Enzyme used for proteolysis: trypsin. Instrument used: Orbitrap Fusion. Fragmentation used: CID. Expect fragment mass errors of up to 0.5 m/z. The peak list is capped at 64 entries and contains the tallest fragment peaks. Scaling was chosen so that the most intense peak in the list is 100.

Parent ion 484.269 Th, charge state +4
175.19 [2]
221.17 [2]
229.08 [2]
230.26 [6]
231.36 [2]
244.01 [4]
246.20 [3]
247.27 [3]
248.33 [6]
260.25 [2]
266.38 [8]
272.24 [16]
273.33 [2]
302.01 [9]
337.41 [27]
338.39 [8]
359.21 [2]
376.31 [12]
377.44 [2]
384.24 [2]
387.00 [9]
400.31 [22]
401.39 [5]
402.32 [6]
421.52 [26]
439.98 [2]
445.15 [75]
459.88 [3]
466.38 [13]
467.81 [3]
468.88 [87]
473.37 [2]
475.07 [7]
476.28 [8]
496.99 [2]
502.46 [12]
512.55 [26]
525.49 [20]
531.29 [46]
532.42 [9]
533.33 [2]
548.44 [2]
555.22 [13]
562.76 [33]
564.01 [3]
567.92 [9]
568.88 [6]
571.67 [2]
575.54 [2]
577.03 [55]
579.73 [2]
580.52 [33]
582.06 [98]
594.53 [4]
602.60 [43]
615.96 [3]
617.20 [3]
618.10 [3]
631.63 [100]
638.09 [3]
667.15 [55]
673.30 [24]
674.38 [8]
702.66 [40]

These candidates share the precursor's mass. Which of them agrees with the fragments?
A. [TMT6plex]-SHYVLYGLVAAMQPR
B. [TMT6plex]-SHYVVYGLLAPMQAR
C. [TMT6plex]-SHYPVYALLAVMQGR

Selected: A, [TMT6plex]-SHYVLYGLVAAMQPR.

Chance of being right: 99%
Annotation:
175.19,y1
272.24,y2
400.31,y3
531.29,y4
302.01,y5(2+)
673.30,y6
337.41,y6(2+)
387.00,y7(2+)
525.49,b7(2+)
582.06,b8(2+)
631.63,b9(2+)
667.15,b10(2+)
702.66,b11(2+)
401.39,y3+i
532.42,y4+i
674.38,y6+i